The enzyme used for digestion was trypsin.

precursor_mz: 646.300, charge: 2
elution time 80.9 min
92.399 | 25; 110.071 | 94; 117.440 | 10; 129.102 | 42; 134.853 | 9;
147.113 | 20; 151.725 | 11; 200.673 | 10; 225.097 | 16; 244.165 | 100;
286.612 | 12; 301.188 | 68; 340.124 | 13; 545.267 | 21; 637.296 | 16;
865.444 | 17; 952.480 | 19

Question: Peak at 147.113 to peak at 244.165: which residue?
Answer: The spacing of 97.052 matches proline (P), whose residue mass is 97.053.

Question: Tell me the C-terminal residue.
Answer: That is lysine (K).

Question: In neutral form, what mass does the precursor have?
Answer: 1290.585 Da, which is the difference m/z − 1.00728 multiplied by 2.

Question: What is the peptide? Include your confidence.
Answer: DSHSYTQQTPK (confident)

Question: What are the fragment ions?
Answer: 110.07 H immonium, 129.10 y1-H2O, 147.11 y1, 225.10 int(SH), 244.17 y2, 286.61 b5-H2O++, 340.12 b3, 545.27 y9++, 637.30 prec-H2O++, 865.44 y7, 952.48 y8

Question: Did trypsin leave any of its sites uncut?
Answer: No, none.

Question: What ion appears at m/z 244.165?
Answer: The m/z 244.165 peak is y2, meaning the last 2 residues (PK), charge 1+.

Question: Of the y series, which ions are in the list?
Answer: y1, y2, y7, y8 and y9.